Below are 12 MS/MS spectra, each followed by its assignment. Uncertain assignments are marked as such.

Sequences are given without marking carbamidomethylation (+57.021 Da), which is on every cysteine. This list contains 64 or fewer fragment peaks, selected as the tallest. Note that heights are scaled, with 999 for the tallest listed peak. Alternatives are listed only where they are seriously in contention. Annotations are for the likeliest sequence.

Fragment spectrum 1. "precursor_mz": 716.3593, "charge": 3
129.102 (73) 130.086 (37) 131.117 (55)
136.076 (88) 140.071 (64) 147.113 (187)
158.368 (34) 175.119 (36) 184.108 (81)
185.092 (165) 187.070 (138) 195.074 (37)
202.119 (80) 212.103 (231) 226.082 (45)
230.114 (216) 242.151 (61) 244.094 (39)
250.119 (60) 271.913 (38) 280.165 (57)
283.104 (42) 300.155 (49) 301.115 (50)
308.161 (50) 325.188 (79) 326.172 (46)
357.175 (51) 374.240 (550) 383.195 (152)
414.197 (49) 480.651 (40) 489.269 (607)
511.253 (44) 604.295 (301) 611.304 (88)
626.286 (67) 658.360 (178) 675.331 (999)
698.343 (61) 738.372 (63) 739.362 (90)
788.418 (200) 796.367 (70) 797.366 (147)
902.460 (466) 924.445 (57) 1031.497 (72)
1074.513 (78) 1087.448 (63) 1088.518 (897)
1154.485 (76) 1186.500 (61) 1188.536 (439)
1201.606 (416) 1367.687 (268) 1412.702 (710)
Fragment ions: nothing assigned
Matches: not identified

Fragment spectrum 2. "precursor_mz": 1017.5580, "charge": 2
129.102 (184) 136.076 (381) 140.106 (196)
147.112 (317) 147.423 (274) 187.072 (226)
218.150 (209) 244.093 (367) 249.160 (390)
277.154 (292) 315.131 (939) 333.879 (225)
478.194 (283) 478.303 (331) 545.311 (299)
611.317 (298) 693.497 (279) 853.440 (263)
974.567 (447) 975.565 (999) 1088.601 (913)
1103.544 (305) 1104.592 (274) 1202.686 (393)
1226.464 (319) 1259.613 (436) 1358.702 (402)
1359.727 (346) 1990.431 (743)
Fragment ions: nothing assigned
Matches: unknown

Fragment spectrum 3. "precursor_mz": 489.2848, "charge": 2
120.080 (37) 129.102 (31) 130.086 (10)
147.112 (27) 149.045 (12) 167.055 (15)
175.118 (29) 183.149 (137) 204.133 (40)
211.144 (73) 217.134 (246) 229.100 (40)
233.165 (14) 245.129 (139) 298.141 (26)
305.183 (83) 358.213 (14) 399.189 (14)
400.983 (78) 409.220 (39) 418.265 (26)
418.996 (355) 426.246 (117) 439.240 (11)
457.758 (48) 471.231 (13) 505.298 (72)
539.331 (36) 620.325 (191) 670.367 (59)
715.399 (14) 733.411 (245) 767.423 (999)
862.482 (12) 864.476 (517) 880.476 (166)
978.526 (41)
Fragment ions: y1 +R at 175.118, y4 +PGP at 426.246, y5 +I at 539.331, y6 +M at 670.367, y7 +P at 767.423, y8 +P at 864.476, b2 +LP at 211.144, b4 +PM at 439.240, y4-NH3 at 409.220, a2 at 183.149, PM internal at 229.100
Matches:
1. LPPMIPGPR (strong, 95%)
Molecular formula: C45H76N12O10S; From protein: U3 small nucleolar RNA-associated protein 4 homolog (LOC113501228, A0A7E5WD50)

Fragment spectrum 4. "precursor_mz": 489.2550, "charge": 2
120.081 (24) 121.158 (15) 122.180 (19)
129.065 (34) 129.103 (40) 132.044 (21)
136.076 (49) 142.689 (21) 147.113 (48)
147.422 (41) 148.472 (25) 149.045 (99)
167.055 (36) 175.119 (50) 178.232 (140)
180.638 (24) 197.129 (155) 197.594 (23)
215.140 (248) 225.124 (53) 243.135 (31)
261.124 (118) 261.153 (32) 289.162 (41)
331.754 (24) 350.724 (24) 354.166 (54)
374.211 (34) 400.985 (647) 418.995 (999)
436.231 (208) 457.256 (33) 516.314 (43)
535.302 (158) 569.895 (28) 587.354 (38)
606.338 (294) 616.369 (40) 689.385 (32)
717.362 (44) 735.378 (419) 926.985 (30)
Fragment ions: y1 +R at 175.119, y2 +N at 289.162, y3 +F at 436.231, y4 +V at 535.302, y5 +A at 606.338, y6 +E at 735.378, b2 +EI at 243.135, y6-H2O at 717.362, b2-H2O at 225.124, b3-H2O at 354.166, a2 at 215.140, immonium F at 120.081
Matches:
1. EIEAVFNR (very strong, 98%)
Molecular formula: C43H68N12O14

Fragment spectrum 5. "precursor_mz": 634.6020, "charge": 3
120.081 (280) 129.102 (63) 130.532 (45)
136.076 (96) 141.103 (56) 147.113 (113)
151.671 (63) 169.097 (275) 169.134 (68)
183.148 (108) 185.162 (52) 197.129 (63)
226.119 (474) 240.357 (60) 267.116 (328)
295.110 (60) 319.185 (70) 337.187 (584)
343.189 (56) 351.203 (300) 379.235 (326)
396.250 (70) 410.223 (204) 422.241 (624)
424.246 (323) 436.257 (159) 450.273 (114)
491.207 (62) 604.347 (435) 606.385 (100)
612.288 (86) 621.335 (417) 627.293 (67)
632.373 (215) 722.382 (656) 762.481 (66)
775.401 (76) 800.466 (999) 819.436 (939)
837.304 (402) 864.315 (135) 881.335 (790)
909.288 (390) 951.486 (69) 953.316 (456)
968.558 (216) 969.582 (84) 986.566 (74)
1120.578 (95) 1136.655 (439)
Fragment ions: nothing assigned
Matches: no reliable match

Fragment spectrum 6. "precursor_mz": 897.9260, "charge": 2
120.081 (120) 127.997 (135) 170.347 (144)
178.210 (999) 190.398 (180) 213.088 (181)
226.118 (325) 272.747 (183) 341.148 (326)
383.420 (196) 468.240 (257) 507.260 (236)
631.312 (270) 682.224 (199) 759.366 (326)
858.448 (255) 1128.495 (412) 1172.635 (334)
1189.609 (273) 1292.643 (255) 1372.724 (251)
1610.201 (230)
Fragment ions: nothing assigned
Matches: no confident match

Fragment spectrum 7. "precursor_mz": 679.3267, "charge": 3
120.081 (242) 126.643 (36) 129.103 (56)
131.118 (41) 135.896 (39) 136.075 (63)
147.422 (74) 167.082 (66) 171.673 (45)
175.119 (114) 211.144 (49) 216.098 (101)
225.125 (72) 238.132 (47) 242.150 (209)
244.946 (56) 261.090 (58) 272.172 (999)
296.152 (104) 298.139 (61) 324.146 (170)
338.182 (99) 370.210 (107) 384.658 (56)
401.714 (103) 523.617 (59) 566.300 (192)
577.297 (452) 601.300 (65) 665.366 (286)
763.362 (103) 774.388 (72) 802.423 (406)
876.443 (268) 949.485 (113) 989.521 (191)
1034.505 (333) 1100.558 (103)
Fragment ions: nothing assigned
Matches: no peptide assigned

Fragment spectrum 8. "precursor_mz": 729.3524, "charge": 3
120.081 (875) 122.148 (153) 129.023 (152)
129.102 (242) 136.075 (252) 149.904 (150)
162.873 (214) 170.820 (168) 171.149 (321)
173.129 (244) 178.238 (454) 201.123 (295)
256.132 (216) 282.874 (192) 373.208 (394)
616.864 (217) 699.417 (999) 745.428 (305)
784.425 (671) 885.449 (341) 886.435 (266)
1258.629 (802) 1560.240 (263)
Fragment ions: nothing assigned
Matches: no confident match

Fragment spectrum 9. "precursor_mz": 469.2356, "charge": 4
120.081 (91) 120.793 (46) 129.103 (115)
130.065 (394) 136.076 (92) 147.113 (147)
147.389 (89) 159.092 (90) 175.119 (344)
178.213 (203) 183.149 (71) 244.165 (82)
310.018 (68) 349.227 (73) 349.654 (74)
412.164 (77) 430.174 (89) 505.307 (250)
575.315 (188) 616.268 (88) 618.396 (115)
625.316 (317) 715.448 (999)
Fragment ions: y1 +R at 175.119, y4 +TTK at 505.307, y5 +L at 618.396, y6 +P at 715.448, b3 +EYH at 430.174, y6-H2O(2+) at 349.227, b3-H2O at 412.164, precursor(3+) at 625.316, immonium Y at 136.076, immonium W at 159.092
Matches:
1. EYHQWTQADPLTTKR (strong, 90%)
Molecular formula: C83H124N24O26; From protein: Nuclear pore complex protein Nup214 (LOC113491935, A0A7E5V9H4)

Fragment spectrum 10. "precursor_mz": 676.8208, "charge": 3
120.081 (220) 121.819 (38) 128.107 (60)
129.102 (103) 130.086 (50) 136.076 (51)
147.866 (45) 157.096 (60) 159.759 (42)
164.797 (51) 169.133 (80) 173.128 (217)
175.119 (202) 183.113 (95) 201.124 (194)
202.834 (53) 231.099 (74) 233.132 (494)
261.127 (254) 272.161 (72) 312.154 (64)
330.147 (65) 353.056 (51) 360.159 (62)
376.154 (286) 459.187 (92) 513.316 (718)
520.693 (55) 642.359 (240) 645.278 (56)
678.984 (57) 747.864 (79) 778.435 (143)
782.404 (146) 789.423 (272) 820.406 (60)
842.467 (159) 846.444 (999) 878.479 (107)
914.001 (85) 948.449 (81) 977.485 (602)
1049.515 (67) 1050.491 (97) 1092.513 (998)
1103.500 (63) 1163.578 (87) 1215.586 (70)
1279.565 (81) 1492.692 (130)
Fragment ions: nothing assigned
Matches: no peptide assigned

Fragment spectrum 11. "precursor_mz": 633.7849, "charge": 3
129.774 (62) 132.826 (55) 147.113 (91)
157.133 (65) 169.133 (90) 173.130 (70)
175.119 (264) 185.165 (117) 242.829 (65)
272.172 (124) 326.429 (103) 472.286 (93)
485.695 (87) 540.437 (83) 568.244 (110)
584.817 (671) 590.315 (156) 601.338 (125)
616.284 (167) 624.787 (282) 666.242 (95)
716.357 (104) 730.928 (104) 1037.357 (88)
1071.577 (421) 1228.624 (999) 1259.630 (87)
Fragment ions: nothing assigned
Matches: unidentified

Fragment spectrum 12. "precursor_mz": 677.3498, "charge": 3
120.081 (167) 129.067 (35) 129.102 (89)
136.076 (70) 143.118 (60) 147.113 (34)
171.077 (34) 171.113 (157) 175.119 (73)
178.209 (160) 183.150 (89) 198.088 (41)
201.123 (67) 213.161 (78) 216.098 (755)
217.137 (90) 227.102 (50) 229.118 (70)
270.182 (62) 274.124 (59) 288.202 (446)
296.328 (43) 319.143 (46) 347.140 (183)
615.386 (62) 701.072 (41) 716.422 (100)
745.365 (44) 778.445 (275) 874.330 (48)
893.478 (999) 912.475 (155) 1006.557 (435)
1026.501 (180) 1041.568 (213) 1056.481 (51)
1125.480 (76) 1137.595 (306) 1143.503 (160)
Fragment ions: nothing assigned
Matches: unassigned

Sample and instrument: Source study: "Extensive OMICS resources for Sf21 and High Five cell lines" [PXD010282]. Species listed for the study: Spodoptera frugiperda and Trichoplusia ni. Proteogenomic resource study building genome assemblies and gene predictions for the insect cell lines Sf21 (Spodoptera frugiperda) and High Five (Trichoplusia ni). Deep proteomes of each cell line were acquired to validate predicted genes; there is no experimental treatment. The protease here was trypsin. Note that fragments of known charge are reported as if singly charged.